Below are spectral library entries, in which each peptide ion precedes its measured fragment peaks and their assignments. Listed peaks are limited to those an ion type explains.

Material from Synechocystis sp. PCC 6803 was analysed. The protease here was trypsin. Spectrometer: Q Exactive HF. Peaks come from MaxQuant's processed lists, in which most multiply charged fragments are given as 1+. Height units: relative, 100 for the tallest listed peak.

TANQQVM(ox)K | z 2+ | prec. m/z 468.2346
101.071	15	immonium Q
129.102	15	y1-H2O+
130.086	9	y1-NH3+
145.097	100	a2+
147.113	18	y1+
173.092	37	b2+
243.109	7	int NQ
294.148	13	y2+
329.218	5	y3-CH4SO+
371.167	4	int NQQ
393.216	10	y3+
470.235	4	int NQQV
521.275	9	y4+
632.305	5	y5-NH3+
649.332	6	y5+
699.378	25	y6-CH4SO+
746.349	7	y6-NH3+
763.376	29	y6+
770.414	4	y7-CH4SO+
834.412	8	y7+
Confidence: 0.99

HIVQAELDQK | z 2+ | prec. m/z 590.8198
110.071	78	immonium H
129.102	51	y1-H2O+
130.086	13	y1-NH3+
147.113	17	y1+
223.155	100	a2+
251.150	73	b2+
257.160	16	y2-H2O+
258.144	34	y2-NH3+
275.171	26	y2+
332.207	20	b3-H2O+
350.218	13	b3+
390.197	11	y3+
428.213	6	int VQAE
478.276	9	b4+
503.281	10	y4+
549.314	7	b5+
632.324	6	y5+
678.356	17	b6+
703.361	13	y6+
791.440	7	b7+
814.392	7	y7-NH3+
831.420	9	y7+
906.466	22	b8+
930.488	83	y8+
1043.572	17	y9+
1180.630	30	p+
Confidence: 0.99

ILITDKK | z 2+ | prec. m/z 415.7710
129.102	37	y1-H2O+
130.086	7	y1-NH3+
147.113	12	y1+
199.180	100	a2+
227.175	47	b2+
244.129	15	int DK
275.207	34	y2+
327.166	3	int TDK-H2O
345.177	5	int TDK
390.234	9	y3+
458.260	7	int ITDK
473.273	2	y4-H2O+
491.282	29	y4+
586.355	10	y5-H2O+
604.366	98	y5+
717.449	42	y6+
Confidence: 0.99

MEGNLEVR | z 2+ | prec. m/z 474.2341
102.055	2	immonium E
104.053	52	immonium M
175.119	14	y1+
215.139	2	int LE-CO
233.095	41	a2+
243.133	2	int LE
257.160	4	y2-NH3+
261.090	16	b2+
274.187	25	y2+
318.112	4	b3+
386.203	2	y3-NH3+
403.229	8	y3+
516.314	7	y4+
630.355	6	y5+
670.352	4	y6-NH3+
687.378	100	y6+
798.409	7	y7-H2O+
799.393	2	y7-NH3+
816.420	51	y7+
Confidence: 0.99